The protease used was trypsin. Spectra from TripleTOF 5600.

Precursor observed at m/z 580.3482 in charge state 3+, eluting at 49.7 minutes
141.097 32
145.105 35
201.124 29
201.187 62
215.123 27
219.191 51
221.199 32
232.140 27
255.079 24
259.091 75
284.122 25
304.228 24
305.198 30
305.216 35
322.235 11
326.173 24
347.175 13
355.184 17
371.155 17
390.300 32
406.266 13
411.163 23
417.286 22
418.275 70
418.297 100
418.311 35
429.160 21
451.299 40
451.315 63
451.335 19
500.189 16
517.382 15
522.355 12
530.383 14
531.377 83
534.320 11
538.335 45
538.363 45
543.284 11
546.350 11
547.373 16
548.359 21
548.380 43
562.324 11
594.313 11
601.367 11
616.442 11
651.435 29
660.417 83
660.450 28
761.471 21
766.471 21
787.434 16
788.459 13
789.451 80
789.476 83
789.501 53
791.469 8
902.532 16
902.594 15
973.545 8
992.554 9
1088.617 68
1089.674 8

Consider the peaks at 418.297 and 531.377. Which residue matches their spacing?
Measured gap 113.080 versus residue mass 113.084: a match to leucine or isoleucine (L/I).

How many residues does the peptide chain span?
Its length is 10 residues.

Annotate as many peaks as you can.
* 451.315 = y1 +K(itraq8)
* 651.435 = y3 +LS
* 766.471 = y4 +D
* 418.297 = b1 +(itraq8)-L
* 531.377 = b2 +I
* 660.417 = b3 +E
* 789.476 = b4 +E
* 902.532 = b5 +L
* 1088.617 = b7 +AD
* 390.300 = a1
* 761.471 = a4

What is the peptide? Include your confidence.
(itraq8)-LIEELADLSK(itraq8)
Certainty: 0.99

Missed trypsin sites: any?
No.

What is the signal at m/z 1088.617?
The ion b7 gives the peak at m/z 1088.617; it corresponds to the first 7 residues (LIEELAD), charge 1+.